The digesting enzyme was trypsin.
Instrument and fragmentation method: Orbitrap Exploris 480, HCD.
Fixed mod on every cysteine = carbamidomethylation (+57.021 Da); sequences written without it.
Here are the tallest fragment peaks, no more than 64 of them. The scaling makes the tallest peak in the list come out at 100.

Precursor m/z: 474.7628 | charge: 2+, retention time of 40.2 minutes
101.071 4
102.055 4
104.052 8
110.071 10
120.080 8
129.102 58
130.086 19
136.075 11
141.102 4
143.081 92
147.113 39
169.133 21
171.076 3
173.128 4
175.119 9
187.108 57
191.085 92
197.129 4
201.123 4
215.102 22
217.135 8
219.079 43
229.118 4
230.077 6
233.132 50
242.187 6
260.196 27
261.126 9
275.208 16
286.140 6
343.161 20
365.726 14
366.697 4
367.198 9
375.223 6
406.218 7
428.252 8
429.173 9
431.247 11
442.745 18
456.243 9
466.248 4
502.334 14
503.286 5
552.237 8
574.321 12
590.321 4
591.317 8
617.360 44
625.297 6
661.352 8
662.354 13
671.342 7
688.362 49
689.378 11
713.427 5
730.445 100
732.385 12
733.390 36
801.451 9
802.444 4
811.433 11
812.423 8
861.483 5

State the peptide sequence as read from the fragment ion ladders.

The precursor's neutral mass is 947.511 Da, given m/z 474.7628 and charge 2+.

The y series is read from the C-terminus and starts from water plus a proton (19.018):
y1 147.113: +128.095 = K
y2 275.208: +128.095 = K
y4 502.334: +227.126 = possibly A + R, or L/I + N, or Q + V
y5 617.360: +115.026 = D
y6 730.445: +113.085 = L/I
y7 861.483: +131.038 = M
The gap from the last y ion to the whole peptide (MH+) is 87.04, which corresponds to S

These steps get as far as SMLD(227.126 Da)KK, leaving the gaps open. I and L are not distinguished.

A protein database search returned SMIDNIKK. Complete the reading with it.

- NI: calculated 227.127, observed 227.126
Total: 947.511 Da calculated, 947.511 Da from the precursor.

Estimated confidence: 99%
Explained peaks: 104.052 = imm. M | 129.102 = y1-H2O | 130.086 = y1-NH3 | 147.113 = y1 | 191.085 = a2 | 219.079 = b2 | 275.208 = y2 | 343.161 = int(IDN) | 365.726 = y6^2 | 431.247 = y7^2 | 456.243 = int(IDNI) | 466.248 = parent-NH3^2 | 502.334 = y4 | 617.360 = y5 | 730.445 = y6 | 861.483 = y7
Further peaks fit a co-eluting peptide: M[+15.9949]INAQDIK, charge 2, m/z 474.74; its peaks: 260.196 = y2 | 261.126 = b2 | 375.223 = y3 | 503.286 = y4 | 574.321 = y5 | 688.362 = y6